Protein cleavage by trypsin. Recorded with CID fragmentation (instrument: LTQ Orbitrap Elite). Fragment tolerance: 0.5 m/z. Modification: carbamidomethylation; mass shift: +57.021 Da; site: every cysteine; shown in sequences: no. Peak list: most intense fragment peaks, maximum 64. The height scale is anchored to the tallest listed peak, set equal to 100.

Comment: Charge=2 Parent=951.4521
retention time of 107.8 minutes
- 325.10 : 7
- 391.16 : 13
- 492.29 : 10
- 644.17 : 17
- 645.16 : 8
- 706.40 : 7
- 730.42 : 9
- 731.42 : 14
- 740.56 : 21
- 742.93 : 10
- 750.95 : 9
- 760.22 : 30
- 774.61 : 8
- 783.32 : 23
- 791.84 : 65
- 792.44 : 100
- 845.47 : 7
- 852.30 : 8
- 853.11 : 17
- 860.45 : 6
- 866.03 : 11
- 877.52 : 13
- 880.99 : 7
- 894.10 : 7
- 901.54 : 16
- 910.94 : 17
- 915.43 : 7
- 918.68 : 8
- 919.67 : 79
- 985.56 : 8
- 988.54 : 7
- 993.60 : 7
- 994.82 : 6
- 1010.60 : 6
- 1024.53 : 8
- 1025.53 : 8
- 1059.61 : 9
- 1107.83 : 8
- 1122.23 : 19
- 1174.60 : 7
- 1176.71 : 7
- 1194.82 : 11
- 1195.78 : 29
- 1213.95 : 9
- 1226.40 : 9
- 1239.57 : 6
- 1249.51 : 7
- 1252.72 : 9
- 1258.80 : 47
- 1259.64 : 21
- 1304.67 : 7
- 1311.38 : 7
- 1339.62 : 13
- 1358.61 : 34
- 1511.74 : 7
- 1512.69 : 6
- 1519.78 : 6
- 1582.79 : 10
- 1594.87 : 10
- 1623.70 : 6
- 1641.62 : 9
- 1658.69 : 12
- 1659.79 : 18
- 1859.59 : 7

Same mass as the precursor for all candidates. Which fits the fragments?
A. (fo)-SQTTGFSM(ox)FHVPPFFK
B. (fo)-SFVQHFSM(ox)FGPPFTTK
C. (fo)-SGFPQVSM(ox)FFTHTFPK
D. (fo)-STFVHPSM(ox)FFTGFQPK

Candidate C. Match counts for b and y ions: 4 for A, 3 for B, 15 for C and 2 for D.

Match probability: 0.85
Fragment annotation:
391.16 → y3 +FPK
492.29 → y4 +T
730.42 → y6 +TH
877.52 → y7 +F
1024.53 → y8 +F
1258.80 → y10 +SM(ox)
1582.79 → y13 +PQV
791.84 → y13²⁺
894.10 → y15²⁺ +GF
644.17 → b6
731.42 → b7 +S
1025.53 → b9 +M(ox)F
1511.74 → b13
1658.69 → b14 +F
1339.62 → y11-H2O
1641.62 → b14-NH3
645.16 → b6+i
1259.64 → y10+i
1512.69 → b13+i